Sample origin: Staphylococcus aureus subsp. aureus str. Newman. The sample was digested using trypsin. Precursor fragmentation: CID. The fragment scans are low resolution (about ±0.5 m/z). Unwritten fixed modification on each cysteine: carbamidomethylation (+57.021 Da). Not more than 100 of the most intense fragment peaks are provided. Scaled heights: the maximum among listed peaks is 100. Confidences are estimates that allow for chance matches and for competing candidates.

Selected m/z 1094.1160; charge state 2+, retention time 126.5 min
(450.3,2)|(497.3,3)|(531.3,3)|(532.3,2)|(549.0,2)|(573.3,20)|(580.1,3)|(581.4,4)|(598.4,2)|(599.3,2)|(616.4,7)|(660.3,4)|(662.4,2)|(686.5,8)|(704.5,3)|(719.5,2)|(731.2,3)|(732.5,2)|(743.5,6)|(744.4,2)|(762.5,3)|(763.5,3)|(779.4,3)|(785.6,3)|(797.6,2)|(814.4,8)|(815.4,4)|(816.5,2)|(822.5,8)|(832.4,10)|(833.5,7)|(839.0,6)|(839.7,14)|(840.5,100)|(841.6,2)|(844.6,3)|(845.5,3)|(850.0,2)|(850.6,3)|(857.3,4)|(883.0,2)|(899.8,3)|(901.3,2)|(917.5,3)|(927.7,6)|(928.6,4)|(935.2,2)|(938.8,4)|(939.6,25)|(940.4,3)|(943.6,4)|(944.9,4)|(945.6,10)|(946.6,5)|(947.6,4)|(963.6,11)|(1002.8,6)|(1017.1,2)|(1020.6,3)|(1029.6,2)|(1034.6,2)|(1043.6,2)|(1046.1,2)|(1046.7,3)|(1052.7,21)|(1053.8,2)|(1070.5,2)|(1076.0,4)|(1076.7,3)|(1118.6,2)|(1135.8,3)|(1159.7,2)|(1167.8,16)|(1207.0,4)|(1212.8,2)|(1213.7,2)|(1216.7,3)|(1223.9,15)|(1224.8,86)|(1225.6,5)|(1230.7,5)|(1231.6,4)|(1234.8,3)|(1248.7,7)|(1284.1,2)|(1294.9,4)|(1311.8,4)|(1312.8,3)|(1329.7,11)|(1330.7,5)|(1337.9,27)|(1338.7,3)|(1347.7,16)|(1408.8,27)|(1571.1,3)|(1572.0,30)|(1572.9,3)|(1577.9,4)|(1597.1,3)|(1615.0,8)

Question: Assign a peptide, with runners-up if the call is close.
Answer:
- TSISNIYAIGDIVPGLPLAHK(+8.01) | 99%

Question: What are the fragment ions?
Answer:
y5	573.3
b6-H2O	598.4
b6	616.4
y6	686.5
y7	743.5
y7 iso1	744.4
b7-NH3	762.5
b7	779.4
b8-H2O	832.4
y8	840.5
y8 iso1	841.6
b8	850.6
y9	939.6
y9 iso1	940.4
b9-H2O	945.6
b9	963.6
b10	1020.6
y10	1052.7
y10 iso1	1053.8
b11-NH3	1118.6
y11	1167.8
y12	1224.8
y12 iso1	1225.6
b12-H2O	1230.7
b12	1248.7
b13-H2O	1329.7
y13	1337.9
y13 iso1	1338.7
b13	1347.7
y14	1408.8
y15	1572.0
y15 iso1	1572.9
b16	1615.0

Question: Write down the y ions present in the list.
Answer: y5, y6, y7, y8, y9, y10, y11, y12, y13, y14 and y15.

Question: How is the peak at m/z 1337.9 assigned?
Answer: The signal at m/z 1337.9 corresponds to y13, namely the last 13 residues (IGDIVPGLPLAHK), charge 1+.

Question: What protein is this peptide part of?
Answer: Dihydrolipoyl dehydrogenase (pdhD, P0A0E8), residues 304 to 324; number of other genes with the same peptide: 3.

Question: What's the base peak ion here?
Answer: The ion y8 accounts for m/z 840.5: the last 8 residues (PGLPLAHK), charge 1+.